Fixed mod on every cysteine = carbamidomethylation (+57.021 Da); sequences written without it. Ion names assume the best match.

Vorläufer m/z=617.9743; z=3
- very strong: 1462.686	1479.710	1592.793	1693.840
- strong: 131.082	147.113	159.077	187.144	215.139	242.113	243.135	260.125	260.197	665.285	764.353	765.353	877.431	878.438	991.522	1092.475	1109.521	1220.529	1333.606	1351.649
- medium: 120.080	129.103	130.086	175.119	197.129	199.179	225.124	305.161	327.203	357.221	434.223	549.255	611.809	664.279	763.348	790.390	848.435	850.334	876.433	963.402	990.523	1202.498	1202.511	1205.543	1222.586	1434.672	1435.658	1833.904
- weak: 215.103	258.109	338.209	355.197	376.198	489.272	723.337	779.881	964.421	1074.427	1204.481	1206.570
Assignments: 147.113: y1 +K; 260.197: y2 +L; 489.272: y4 +ND; 1109.521: y9; 611.809: y10 2+ +L; 1351.649: y11 +E; 1479.710: y12 +Q; 1592.793: y13 +L; 1693.840: y14 +T; 159.077: b2 +SA; 260.125: b3 +T; 129.103: y1-H2O; 130.086: y1-NH3; 1462.686: y12-NH3; 242.113: b3-H2O; 355.197: b4-H2O; 131.082: a2; 187.144: TL-CO internal; 197.129: TL-H2O internal; 215.139: TL internal; 225.124: EL-H2O internal; 243.135: EL internal; 258.109: QE internal
Peptide candidates: {"SATLQELGYRDENDLK": "99%"}
Mods: none; Formula: C78H126N22O30; Calculated mass: 1850.9010 Da; Precursor error: +0.0 ppm; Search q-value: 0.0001; Precursor neutral mass: 1850.901 Da; Order taken from the database: S1-A2, G8-E12, N13-D14

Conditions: The study's record names Spodoptera frugiperda and Trichoplusia ni. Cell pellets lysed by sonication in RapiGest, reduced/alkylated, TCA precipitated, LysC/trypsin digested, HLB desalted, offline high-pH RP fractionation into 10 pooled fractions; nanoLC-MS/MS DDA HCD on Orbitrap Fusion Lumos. Recorded for this sample: strain: High Five; material: cells; extract: tryptic peptides, high pH reversed-phase prefractionated; method: MaxQuant Andromeda peak list, HCD FTMS. The proteins had been digested by trypsin. Fragment m/z values are singly charged equivalents where a charge could be assigned, and as recorded otherwise.